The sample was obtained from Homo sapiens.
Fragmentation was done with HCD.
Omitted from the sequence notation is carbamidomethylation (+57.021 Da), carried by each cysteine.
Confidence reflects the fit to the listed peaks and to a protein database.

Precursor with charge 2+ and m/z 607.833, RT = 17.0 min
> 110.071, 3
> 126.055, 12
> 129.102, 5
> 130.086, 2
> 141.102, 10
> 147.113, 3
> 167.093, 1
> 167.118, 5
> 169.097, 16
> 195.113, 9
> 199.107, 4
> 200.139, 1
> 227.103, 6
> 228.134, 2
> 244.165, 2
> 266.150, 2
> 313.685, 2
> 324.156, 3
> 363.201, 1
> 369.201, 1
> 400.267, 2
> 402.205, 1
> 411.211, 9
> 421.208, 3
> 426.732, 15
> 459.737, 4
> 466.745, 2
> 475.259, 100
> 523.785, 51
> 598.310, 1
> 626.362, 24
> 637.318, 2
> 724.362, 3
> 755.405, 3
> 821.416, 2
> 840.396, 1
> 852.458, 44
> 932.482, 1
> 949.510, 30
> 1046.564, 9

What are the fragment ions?
147.113 -> y1, 244.165 -> y2, 400.267 -> y3, 626.362 -> y5, 313.685 -> y5++, 755.405 -> y6, 852.458 -> y7, 426.732 -> y7++, 949.510 -> y8, 475.259 -> y8++, 1046.564 -> y9, 523.785 -> y9++, 169.097 -> b2, 266.150 -> b3, 363.201 -> b4, 129.102 -> y1-H2O, 130.086 -> y1-NH3, 369.201 -> y6-H2O++, 932.482 -> y8-NH3, 466.745 -> y8-NH3++, 141.102 -> a2, 167.118 -> internal-PP-CO, 195.113 -> internal-PP, 199.107 -> internal-PE-CO, 227.103 -> internal-PE, 324.156 -> internal-PPE, 421.208 -> internal-PPPE

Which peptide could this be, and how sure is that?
{"PAPPPEPERPK": 0.99}

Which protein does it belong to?
Myosin light chain 3 (MYL3, P08590), residues 23 to 33.

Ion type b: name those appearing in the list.
b2, b3 and b4.

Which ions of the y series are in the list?
y1, y2, y3, y5, y6, y7, y8 and y9.